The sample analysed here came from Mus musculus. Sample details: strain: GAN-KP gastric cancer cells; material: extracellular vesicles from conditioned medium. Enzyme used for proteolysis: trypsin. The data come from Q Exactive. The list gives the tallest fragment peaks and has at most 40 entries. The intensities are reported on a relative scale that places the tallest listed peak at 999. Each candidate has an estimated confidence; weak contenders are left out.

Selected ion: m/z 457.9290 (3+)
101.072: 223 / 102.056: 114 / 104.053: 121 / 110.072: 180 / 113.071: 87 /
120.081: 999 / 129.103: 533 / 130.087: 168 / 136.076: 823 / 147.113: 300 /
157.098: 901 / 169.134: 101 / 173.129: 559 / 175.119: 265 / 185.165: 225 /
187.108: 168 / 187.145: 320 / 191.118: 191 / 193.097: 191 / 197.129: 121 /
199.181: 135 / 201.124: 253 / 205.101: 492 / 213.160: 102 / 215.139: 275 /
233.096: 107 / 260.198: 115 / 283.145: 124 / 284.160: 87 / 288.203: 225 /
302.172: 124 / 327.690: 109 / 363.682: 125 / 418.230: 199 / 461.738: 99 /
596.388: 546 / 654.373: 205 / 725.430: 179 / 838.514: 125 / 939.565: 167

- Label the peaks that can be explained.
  [(147.113, "y1+ +K"), (596.388, "y5+"), (725.430, "y6+ +E"), (838.514, "y7+ +I"), (939.565, "y8+ +T"), (233.096, "b2+ +TM"), (129.103, "y1-H2O+"), (130.087, "y1-NH3+"), (205.101, "a2+"), (284.160, "internal SLT-H2O"), (302.172, "internal SLT"), (102.056, "imm. E"), (104.053, "imm. M")]

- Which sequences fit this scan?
  TMSLTIEPRPVK, confident, 99%